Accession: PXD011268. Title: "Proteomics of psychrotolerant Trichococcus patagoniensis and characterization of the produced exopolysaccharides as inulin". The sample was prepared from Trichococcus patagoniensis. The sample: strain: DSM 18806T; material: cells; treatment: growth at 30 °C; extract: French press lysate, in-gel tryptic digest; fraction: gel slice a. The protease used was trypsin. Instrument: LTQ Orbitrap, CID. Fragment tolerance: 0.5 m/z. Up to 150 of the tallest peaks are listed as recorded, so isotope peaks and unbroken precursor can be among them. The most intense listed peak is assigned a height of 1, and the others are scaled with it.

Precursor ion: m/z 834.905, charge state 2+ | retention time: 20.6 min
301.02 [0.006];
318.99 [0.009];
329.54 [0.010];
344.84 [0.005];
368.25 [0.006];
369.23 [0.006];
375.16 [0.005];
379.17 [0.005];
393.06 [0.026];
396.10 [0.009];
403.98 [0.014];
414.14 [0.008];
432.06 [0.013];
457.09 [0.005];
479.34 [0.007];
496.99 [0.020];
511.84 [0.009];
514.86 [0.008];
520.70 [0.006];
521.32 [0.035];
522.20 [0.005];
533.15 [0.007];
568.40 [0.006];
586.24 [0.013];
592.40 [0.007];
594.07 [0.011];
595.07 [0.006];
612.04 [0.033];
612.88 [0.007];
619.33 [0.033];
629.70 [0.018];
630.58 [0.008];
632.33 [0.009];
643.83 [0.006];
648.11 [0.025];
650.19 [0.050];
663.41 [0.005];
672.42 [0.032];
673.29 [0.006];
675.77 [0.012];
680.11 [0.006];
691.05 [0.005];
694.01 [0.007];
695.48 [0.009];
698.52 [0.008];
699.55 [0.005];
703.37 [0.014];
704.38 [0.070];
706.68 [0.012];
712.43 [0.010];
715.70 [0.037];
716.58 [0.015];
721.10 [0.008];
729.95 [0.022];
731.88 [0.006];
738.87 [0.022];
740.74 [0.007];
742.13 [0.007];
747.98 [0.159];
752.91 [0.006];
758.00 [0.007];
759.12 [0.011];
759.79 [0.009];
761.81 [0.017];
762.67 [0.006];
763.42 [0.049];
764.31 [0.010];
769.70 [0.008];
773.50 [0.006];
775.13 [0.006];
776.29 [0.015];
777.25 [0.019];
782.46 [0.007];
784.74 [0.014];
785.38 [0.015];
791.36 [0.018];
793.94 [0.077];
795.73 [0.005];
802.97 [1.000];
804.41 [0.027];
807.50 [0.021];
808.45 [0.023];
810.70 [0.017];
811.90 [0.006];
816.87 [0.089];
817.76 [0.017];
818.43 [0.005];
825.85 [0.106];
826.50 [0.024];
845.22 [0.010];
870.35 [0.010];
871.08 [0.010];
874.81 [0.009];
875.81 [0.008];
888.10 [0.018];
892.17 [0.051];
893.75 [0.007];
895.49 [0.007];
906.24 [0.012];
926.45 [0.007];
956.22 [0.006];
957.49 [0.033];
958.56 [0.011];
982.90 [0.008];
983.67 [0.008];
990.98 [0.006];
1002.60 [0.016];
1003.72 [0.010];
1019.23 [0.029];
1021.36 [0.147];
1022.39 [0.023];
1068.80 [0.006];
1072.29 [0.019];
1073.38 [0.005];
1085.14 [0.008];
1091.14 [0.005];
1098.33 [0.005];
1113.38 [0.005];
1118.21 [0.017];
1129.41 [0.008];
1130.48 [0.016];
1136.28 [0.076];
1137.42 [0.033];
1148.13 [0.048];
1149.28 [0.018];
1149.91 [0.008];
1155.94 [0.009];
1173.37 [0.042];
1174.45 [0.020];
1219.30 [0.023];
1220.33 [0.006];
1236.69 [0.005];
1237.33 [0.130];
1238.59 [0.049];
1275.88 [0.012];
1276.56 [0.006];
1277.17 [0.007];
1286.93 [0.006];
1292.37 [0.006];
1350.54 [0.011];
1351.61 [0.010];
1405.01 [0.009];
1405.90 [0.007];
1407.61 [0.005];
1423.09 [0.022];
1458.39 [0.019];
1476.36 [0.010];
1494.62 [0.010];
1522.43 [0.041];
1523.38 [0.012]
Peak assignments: 393.06 = y3 | 521.32 = y4 | 650.19 = y5 | 763.42 = y6 | 892.17 = y7 | 1021.36 = y8 | 1136.28 = y9 | 1237.33 = y10 | 619.33 = y10^2 | 704.38 = y12^2 | 747.98 = y13^2 | 648.11 = b7 | 1019.23 = b10 | 1148.13 = b11 | 1522.43 = b14 | 1219.30 = y10-H2O | 825.85 = prec-H2O^2 | 522.20 = y4 M+1 | 764.31 = y6 M+1 | 1022.39 = y8 M+1 | 1137.42 = y9 M+1 | 1149.28 = b11 M+1 | 1220.33 = y10-H2O M+1 | 1523.38 = b14 M+1
First choice: SSSGLTDEEIEKM(ox)VK, 0.99
Mods: oxidation on M13
Molecular formula: C68H117N17O29S
Monoisotopic mass: 1667.7924 Da
Bond coverage: 11 of 14
Precursor neutral mass: 1667.795 Da